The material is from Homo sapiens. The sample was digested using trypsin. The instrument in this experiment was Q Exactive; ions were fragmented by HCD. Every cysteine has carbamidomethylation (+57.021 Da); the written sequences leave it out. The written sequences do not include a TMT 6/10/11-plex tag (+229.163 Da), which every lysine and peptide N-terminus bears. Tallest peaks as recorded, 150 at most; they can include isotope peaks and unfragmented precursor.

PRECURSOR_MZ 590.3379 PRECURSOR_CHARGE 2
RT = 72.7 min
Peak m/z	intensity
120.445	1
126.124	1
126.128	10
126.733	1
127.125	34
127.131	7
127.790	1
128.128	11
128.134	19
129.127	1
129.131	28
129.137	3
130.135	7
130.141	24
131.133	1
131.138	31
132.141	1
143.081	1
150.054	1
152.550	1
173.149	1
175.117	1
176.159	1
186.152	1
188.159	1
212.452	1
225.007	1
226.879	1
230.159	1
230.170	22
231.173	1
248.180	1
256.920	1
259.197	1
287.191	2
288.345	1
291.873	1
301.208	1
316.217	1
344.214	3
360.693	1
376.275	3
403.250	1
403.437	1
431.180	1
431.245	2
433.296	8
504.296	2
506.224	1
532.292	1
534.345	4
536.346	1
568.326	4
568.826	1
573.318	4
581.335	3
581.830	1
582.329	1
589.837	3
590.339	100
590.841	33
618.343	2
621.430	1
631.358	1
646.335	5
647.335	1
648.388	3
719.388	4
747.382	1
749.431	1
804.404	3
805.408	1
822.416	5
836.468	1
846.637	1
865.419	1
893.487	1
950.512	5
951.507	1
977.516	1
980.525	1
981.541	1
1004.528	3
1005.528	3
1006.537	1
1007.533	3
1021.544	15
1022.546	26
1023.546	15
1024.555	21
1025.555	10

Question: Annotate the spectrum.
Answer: 376.275 y1; 433.296 y2; 534.345 y3; 648.388 y4; 749.431 y5; 836.468 y6; 893.487 y7; 287.191 b1; 344.214 b2; 431.245 b3; 532.292 b4; 646.335 b5; 747.382 b6; 804.404 b7; 631.358 y4-NH3; 259.197 a1; 316.217 a2; 403.250 a3; 504.296 a4; 618.343 a5; 719.388 a6; 581.335 precursor-H2O 2+; 590.339 precursor 2+; 230.170 tag ion; 126.124 reporter; 126.128 reporter; 127.125 reporter; 127.131 reporter; 128.128 reporter; 128.134 reporter; 129.127 reporter; 129.131 reporter; 129.137 reporter; 130.135 reporter; 130.141 reporter; 131.133 reporter; 131.138 reporter; 132.141 reporter isotope; 231.173 tag ion isotope; 590.841 precursor 2+ isotope; 647.335 b5 isotope; 805.408 b7 isotope

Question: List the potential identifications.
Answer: GGSTNTGK
Match confidence: 0.99